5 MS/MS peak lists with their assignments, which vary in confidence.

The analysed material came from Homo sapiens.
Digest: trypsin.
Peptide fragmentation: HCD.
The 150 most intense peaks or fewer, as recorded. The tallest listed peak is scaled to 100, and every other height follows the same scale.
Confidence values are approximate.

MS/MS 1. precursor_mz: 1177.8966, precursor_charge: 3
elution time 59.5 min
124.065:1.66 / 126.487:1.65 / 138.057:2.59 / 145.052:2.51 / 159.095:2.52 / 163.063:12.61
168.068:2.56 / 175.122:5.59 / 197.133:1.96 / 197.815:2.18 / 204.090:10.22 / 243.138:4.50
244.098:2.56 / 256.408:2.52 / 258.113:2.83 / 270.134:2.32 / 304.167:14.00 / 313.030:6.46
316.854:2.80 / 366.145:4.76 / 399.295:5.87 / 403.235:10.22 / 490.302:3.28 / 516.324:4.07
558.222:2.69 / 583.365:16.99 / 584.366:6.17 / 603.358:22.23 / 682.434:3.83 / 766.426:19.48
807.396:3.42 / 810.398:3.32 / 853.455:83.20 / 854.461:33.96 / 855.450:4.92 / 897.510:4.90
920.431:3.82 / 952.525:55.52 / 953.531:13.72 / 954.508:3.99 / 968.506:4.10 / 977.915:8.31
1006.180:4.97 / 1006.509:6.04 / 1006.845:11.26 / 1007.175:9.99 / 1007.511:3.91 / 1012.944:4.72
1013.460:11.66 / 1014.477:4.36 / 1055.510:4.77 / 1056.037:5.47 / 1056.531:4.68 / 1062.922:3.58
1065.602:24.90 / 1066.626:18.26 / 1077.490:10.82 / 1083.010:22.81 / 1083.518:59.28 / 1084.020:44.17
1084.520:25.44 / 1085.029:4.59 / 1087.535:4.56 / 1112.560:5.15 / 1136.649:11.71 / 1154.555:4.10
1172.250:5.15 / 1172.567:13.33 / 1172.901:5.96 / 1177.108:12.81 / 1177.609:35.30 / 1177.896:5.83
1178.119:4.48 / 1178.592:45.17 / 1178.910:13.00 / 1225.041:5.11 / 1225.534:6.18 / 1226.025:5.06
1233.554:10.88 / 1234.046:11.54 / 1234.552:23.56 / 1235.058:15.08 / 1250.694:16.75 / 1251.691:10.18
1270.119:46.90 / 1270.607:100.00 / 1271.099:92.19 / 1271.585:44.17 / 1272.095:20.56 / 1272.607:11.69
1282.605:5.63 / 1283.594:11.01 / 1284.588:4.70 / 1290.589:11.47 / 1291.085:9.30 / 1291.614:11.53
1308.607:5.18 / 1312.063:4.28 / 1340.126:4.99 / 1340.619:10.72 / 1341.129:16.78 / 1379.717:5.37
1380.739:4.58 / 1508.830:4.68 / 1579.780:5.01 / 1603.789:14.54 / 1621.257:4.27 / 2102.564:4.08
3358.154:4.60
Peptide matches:
- ENNPPGC[Carbamidomethyl]HIFTVSAQDADAQENALVSYSLVER (confidence 0.90)
Precursor mass error: +8.7 ppm | Cleavages seen: 15 of 31 | Protein: Protocadherin alpha-13 (PCDHA13, Q9Y5I0) | Observed mass: 3530.668 Da
Assigned peaks:
- 175.122: y1
- 244.098: b2
- 258.113: int(ADA)
- 304.167: y2
- 403.235: y3
- 516.324: y4
- 603.358: y5
- 766.426: y6
- 853.455: y7
- 854.461: y7 13C
- 952.525: y8
- 953.531: y8 13C
- 1012.944: b19²⁺
- 1065.602: y9
- 1083.518: y20²⁺
- 1084.020: y20²⁺ 13C
- 1084.520: y20²⁺ 13C2
- 1085.029: y20²⁺ 13C3
- 1136.649: y10
- 1172.250: prec-NH3³⁺
- 1225.041: b23-H2O²⁺
- 1225.534: b23-H2O²⁺ 13C
- 1226.025: b23-H2O²⁺ 13C2
- 1250.694: y11
- 1251.691: y11 13C
- 1290.589: b24²⁺
- 1291.085: b24²⁺ 13C
- 1340.126: b25²⁺
- 1340.619: b25²⁺ 13C
- 1341.129: b25²⁺ 13C2
- 1379.717: y12

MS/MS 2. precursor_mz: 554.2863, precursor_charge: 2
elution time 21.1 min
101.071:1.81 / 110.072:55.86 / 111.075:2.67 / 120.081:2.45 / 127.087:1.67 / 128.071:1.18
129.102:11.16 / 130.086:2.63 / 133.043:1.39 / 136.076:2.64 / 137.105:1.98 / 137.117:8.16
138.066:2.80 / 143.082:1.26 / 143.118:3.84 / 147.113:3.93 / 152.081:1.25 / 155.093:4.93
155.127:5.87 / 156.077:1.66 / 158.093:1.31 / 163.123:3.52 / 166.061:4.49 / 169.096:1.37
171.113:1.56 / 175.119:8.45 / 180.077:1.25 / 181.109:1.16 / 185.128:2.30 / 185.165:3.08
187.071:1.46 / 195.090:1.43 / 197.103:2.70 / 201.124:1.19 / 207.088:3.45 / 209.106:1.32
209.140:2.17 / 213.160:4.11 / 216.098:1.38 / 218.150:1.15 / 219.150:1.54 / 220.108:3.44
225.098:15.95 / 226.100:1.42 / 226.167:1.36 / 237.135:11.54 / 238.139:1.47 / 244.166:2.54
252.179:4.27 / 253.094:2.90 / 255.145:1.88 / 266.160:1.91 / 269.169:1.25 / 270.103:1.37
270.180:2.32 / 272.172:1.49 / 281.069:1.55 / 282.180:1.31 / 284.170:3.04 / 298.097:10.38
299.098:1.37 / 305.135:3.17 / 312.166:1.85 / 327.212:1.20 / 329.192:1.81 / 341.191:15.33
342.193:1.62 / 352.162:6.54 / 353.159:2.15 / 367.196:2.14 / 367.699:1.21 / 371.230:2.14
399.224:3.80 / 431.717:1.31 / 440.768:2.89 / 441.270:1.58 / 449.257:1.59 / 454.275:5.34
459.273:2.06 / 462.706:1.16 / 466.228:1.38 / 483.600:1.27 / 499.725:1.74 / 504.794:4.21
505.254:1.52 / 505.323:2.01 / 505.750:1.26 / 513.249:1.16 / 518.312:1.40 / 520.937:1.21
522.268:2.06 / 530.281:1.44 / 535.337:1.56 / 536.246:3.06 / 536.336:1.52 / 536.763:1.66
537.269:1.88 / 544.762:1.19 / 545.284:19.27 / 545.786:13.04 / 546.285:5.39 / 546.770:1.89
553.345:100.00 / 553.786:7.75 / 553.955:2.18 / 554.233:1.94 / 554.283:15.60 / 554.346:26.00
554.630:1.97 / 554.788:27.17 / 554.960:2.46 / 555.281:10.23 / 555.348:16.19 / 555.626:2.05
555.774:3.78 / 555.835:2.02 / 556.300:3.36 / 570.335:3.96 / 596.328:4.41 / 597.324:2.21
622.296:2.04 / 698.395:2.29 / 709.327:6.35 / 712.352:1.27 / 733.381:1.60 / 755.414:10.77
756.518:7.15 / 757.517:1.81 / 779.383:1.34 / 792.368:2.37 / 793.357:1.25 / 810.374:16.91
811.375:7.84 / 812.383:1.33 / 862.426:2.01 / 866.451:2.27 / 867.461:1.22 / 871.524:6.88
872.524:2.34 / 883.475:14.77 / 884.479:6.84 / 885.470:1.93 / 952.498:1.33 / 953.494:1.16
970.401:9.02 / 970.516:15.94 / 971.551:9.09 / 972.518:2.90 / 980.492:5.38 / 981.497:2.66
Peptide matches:
- HSQGQGALGPR (confidence 0.99)
Precursor mass error: -0.1 ppm | Cleavages seen: 8 of 10 | Protein: Dual 3',5'-cyclic-AMP and -GMP phosphodiesterase 11A (PDE11A, Q9HCR9) | Observed mass: 1106.558 Da
Assigned peaks:
- 101.071: imm Q
- 110.072: imm H
- 111.075: imm H 13C
- 143.118: int(LG-CO)
- 158.093: y1-NH3
- 171.113: int(LG)
- 175.119: y1
- 185.128: int(AL)
- 197.103: a2
- 207.088: b2-H2O
- 216.098: int(SQ)
- 225.098: b2
- 226.100: b2 13C
- 255.145: y2-NH3
- 272.172: y2
- 312.166: y3-NH3
- 329.192: y3
- 341.191: y7-NH3²⁺
- 353.159: b3
- 545.284: prec-H2O²⁺
- 545.786: prec-H2O²⁺ 13C
- 546.285: prec-H2O²⁺ 13C2
- 554.283: prec²⁺
- 570.335: y6
- 698.395: y7
- 755.414: y8
- 779.383: b8
- 866.451: y9-NH3
- 867.461: y9-NH3 13C
- 883.475: y9
- 884.479: y9 13C
- 952.498: y10-H2O
- 953.494: y10-H2O 13C
- 970.516: y10
Another precursor seems to contribute: HC[Carbamidomethyl]TSSSWSR [z=2] - b2 298.097, y5 622.296, y6 709.327, y7 810.374, y8 970.401

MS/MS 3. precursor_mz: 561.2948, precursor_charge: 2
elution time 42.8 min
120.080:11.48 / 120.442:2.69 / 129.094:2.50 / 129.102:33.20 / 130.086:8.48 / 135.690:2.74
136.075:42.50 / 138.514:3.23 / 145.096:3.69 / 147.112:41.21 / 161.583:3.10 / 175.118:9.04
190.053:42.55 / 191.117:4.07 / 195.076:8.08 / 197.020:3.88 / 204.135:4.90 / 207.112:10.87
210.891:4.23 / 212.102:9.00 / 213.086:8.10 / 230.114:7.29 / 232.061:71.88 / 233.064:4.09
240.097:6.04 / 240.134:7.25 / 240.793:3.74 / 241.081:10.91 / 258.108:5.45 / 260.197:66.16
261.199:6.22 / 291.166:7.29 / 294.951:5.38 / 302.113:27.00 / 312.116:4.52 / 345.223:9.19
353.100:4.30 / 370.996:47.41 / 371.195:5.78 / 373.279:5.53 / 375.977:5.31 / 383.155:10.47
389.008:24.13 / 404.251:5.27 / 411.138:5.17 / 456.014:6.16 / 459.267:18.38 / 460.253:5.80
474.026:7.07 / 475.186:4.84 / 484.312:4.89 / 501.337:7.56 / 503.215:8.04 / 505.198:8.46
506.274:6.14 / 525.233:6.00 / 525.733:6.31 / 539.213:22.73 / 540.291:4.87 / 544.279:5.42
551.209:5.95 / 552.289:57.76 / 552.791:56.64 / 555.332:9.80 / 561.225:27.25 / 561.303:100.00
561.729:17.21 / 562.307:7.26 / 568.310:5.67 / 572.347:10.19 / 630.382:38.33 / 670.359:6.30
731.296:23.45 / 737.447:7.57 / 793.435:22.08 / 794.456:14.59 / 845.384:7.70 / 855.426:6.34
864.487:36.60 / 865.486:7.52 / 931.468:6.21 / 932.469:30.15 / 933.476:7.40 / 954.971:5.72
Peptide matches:
- QEAYEQLLK (confidence 0.99)
Precursor mass error: -1.2 ppm | Cleavages seen: 7 of 8 | Protein: Meiosis-specific nuclear structural protein 1 (MNS1, Q8NEH6) | Observed mass: 1120.575 Da
Assigned peaks:
- 129.102: y1-H2O
- 130.086: y1-NH3
- 136.075: imm Y
- 147.112: y1
- 230.114: a2
- 240.097: b2-H2O
- 241.081: b2-NH3
- 258.108: b2
- 260.197: y2
- 261.199: y2 13C
- 312.116: b3-NH3
- 371.195: int(EQL)
- 373.279: y3
- 475.186: b4-NH3
- 484.312: y4-NH3
- 501.337: y4
- 552.289: prec-H2O²⁺
- 552.791: prec-H2O²⁺ 13C
- 630.382: y5
- 731.296: b6-H2O
- 793.435: y6
- 864.487: y7
- 865.486: y7 13C

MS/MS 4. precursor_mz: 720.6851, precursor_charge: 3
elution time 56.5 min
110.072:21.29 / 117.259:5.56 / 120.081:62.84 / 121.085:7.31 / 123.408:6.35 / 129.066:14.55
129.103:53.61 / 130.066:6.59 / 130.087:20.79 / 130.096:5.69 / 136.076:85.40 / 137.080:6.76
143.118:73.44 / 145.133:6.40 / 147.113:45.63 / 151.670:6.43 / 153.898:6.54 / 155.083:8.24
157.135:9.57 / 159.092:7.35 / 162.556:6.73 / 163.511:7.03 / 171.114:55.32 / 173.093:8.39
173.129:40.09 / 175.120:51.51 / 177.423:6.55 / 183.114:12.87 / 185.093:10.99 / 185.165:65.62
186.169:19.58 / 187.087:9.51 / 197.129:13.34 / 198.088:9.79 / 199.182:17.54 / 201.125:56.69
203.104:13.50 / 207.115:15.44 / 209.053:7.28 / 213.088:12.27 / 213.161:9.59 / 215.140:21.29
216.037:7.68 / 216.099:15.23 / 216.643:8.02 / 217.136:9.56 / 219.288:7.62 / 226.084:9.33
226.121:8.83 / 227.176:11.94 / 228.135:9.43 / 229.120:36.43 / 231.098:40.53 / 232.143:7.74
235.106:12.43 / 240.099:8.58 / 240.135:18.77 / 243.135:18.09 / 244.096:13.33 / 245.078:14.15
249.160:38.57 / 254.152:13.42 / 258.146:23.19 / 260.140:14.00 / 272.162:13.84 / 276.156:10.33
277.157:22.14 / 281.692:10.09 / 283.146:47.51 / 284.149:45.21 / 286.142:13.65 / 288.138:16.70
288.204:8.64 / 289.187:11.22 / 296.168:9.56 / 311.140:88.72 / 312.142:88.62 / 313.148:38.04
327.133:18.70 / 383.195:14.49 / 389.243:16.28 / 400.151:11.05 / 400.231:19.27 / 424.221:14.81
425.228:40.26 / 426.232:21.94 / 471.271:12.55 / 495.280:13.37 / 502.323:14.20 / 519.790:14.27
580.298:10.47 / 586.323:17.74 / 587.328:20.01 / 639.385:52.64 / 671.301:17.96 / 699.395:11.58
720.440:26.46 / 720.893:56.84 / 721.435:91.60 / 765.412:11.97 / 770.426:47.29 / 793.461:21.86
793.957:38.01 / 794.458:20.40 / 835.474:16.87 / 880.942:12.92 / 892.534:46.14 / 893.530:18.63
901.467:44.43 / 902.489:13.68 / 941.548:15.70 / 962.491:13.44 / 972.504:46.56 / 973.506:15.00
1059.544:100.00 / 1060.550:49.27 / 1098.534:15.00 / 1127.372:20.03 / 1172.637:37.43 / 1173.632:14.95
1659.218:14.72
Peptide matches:
- VATENTDEQLSAMMHLIEK (confidence 0.99)
Precursor mass error: +4.4 ppm | Cleavages seen: 11 of 18 | Protein: Adhesion G-protein coupled receptor V1 (ADGRV1, Q8WXG9) | Observed mass: 2159.033 Da
Assigned peaks:
- 110.072: imm H
- 129.103: y1-H2O
- 130.066: y2-NH3²⁺
- 130.087: y1-NH3
- 143.118: a2
- 147.113: y1
- 171.114: b2
- 254.152: b3-H2O
- 258.146: y2-H2O
- 272.162: b3
- 276.156: y2
- 383.195: b4-H2O
- 389.243: y3
- 400.151: int(MMH)
- 495.280: int(MHLI)
- 502.323: y4
- 639.385: y5
- 770.426: y6
- 901.467: y7
- 972.504: y8
- 973.506: y8 13C
- 1059.544: y9
- 1060.550: y9 13C

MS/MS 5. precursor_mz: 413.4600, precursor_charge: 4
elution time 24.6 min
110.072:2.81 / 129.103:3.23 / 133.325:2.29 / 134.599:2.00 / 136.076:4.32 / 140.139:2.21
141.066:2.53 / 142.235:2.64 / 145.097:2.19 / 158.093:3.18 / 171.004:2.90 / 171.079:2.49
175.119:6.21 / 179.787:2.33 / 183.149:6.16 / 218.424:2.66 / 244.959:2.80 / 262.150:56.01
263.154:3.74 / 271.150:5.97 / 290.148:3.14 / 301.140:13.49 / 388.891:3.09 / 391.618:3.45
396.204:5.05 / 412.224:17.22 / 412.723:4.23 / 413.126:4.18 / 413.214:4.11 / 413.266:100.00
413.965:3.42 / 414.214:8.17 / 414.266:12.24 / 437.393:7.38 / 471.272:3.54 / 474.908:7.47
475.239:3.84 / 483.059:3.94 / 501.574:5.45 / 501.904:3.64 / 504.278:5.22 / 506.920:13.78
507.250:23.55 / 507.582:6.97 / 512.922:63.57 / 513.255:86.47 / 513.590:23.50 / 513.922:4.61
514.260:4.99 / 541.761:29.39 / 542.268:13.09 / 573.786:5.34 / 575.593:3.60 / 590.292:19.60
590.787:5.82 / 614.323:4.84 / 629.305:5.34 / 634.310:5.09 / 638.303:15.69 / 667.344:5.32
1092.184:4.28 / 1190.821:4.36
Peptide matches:
- LN[Deamidated]RSPGSDRYLESR (confidence 0.75)
- LNRSPGSDRYLESR via the M+1 peak (confidence 0.25)
A deamidated peptide is hard to tell from a heavier isotope of the unmodified one.
Protein: Polycomb protein SCMH1 (SCMH1, Q96GD3) | Observed mass: 1649.811 Da
Assigned peaks for the leading candidate:
- 136.076: imm Y
- 158.093: y1-NH3
- 175.119: y1
- 262.150: y2
- 263.154: y2 13C
- 474.908: y12³⁺
- 475.239: y12³⁺ 13C
- 504.278: y4
- 513.255: y8²⁺
- 541.761: y9²⁺
- 542.268: y9²⁺ 13C
- 590.292: y10²⁺
- 667.344: y5